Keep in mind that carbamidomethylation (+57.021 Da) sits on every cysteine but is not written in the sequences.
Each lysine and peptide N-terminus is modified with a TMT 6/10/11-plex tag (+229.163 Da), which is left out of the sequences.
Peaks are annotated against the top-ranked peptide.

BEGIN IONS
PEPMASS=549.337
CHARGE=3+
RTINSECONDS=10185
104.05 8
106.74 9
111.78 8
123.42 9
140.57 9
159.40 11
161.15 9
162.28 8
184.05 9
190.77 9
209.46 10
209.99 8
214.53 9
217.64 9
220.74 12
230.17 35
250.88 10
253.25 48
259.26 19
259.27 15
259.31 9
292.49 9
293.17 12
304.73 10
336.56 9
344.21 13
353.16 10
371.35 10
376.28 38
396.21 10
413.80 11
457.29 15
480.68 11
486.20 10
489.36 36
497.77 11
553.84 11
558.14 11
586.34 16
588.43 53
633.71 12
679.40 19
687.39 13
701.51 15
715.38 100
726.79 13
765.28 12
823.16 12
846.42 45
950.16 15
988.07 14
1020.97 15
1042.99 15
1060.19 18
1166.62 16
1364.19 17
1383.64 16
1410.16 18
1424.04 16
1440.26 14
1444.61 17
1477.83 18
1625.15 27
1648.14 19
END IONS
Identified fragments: 376.28 [y1]; 489.36 [y2]; 588.43 [y3]; 701.51 [y4]; 344.21 [b1]; 457.29 [b2]; 586.34 [b3]; 715.38 [b4]; 846.42 [b5]; 687.39 [a4]; 104.05 [imm M]; 230.17 [cleaved tag]
Candidate: NIEEMVLVLK - confident, 99%
Modifications: only the fixed ones
Formula: C69[13C]8H134N14[15N]2O20S
Cleavages seen: 9 of 9
From protein: Coatomer subunit beta (MGAL_10B014351, A0A8B6F1F4)
Protein positions: 373-382
Organism: Mytilus galloprovincialis
Observed mass: 1644.989 Da

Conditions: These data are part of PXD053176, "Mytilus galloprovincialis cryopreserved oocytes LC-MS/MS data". Species: Mytilus galloprovincialis. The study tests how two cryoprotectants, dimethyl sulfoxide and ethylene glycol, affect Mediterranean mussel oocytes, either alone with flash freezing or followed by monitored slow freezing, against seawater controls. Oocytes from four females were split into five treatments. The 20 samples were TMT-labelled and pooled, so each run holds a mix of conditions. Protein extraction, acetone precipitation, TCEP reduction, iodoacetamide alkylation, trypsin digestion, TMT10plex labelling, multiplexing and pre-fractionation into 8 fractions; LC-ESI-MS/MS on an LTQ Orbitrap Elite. Sample conditions: material: oocytes; multiplexed conditions: seawater control, DMSO 1.5 M, ethylene glycol 1.5 M, each cryoprotectant with flash freezing or monitored slow freezing; fraction: 6. Proteolysis was carried out with trypsin. Instrument: LTQ Orbitrap Elite.